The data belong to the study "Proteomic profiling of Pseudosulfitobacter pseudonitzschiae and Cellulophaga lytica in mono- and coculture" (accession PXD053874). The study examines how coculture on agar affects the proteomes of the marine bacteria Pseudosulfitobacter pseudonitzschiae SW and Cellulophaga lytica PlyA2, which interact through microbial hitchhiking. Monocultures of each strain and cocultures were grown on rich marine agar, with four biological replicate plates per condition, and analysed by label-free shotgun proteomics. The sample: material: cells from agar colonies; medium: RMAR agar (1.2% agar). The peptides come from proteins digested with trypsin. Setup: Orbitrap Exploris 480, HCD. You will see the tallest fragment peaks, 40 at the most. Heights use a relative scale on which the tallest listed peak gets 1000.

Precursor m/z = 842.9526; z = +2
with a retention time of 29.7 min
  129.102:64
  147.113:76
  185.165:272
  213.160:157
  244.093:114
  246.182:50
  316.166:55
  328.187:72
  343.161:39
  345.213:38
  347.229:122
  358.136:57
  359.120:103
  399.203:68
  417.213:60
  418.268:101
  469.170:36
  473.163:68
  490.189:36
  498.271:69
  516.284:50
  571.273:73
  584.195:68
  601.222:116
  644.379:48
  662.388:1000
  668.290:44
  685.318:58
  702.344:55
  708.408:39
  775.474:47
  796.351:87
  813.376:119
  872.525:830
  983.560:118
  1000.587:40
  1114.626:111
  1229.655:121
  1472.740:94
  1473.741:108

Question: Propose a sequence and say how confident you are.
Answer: IVDQDNQPIPFATVK (0.99)

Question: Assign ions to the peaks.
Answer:
- 129.102: y1-H2O
- 147.113: y1
- 185.165: a2
- 213.160: b2
- 244.093: internal DQ
- 246.182: y2
- 316.166: internal PFA
- 328.187: b3
- 343.161: internal VDQ
- 347.229: y3
- 358.136: internal QDN
- 359.120: internal DQD
- 417.213: internal PFAT
- 418.268: y4
- 473.163: internal DQDN
- 516.284: internal PFATV
- 571.273: b5
- 644.379: y6-H2O
- 662.388: y6
- 668.290: b6-NH3
- 685.318: b6
- 775.474: y7
- 796.351: b7-NH3
- 813.376: b7
- 872.525: y8
- 983.560: y9-NH3
- 1000.587: y9
- 1114.626: y10
- 1229.655: y11
- 1472.740: y13
- 1473.741: y13 M+1